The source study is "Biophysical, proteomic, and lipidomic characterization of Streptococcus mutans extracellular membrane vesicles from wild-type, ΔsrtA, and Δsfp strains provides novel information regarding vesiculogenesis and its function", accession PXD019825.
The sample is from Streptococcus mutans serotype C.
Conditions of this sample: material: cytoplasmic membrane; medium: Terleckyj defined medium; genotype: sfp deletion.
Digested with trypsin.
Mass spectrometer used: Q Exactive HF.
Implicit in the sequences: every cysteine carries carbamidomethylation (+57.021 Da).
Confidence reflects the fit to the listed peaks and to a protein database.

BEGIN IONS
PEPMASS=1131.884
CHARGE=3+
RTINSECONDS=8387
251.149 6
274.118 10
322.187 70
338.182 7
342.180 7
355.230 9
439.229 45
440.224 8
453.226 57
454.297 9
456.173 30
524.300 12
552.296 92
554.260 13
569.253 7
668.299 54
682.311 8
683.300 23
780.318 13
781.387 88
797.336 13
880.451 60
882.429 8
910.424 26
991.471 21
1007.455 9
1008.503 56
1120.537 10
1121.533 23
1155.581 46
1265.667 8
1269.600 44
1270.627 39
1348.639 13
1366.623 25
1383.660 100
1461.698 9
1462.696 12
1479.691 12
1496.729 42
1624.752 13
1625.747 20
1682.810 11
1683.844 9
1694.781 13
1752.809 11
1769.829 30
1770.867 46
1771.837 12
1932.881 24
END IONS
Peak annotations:
y2 +YR	338.18
y3 +T	439.23
y4 +D	554.26
y5 +N	668.30
y6 +L	781.39
y7 +V	880.45
y8 +Q	1008.50
y9 +F	1155.58
y10 +N	1269.60
y11 +N	1383.66
y12 +L	1496.73
y13 +W	1682.81
y14 +S	1769.83
b3 +AHL	322.19
b4 +M	453.23
b5 +V	552.30
b9	1007.46
b10 +I	1120.54
b12 +NN	1348.64
b13 +L	1461.70
b14 +Y	1624.75
y8-NH3	991.47
y11-NH3	1366.62
y14-NH3	1752.81
y24-NH3^2	1462.70
b15-NH3	1694.78
a5	524.30
int HL	251.15
int SW	274.12
int PQDD	456.17
int PQDDI	569.25
int PQDDIN	683.30
b14+i	1625.75
Rank 1: AHLMVPQDDINNLYSWLNNFQVLNDTYR
Assignment confidence: 0.99
PTMs: none
Calculated mass: 3392.6248 Da
Share of listed intensity explained: 79%
Bond coverage: 20 of 27
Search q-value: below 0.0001
Protein's organism: Streptococcus mutans